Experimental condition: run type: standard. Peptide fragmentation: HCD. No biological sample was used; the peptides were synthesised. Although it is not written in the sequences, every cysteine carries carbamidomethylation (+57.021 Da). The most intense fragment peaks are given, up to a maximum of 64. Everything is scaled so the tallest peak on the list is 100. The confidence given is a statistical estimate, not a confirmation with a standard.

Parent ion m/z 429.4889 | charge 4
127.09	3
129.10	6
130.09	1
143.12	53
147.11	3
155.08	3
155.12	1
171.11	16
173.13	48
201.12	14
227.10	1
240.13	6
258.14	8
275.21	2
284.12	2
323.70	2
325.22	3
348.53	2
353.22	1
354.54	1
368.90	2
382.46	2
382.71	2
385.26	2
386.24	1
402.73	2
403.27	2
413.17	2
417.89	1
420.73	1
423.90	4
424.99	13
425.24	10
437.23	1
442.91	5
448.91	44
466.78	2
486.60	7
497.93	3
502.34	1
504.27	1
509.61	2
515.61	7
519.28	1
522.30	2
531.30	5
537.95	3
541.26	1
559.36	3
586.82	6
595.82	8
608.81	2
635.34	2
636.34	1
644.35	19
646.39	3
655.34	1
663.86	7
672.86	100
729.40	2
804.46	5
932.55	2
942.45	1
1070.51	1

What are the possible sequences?
GLSLGPEEKGTSGVQKK
Confidence: 99%

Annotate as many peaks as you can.
y(1) = 147.11, y(2) = 275.21, y(4) = 502.34, y(5) = 559.36, y(6) = 646.39, y(6)++ = 323.70, y(8) = 804.46, y(8)++ = 402.73, y(9) = 932.55, y(9)++ = 466.78, y(10)++ = 531.30, y(10)+++ = 354.54, y(11)++ = 595.82, y(12)++ = 644.35, y(13)++ = 672.86, y(13)+++ = 448.91, y(14)++ = 729.40, y(14)+++ = 486.60, y(15)+++ = 515.61, b(2) = 171.11, b(3) = 258.14, y(1)-H2O = 129.10, y(1)-NH3 = 130.09, y(3)-H2O = 385.26, y(3)-NH3 = 386.24, y(10)-H2O++ = 522.30, y(11)-H2O++ = 586.82, y(12)-H2O++ = 635.34, y(13)-H2O++ = 663.86, b(3)-H2O = 240.13, b(4)-H2O = 353.22, b(7)-H2O = 636.34, a(2) = 143.12, precursor-H2O++++ = 424.99, precursor-NH3++++ = 425.24, internal-GP-CO = 127.09, internal-GP = 155.08, internal-LS-CO = 173.13, internal-LS = 201.12, internal-PE = 227.10, internal-GPE = 284.12, internal-GPEE = 413.17, internal-PEEKG = 541.26

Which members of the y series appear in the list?
y1, y2, y4, y5, y6, y8, y9, y10, y11, y12, y13, y14 and y15.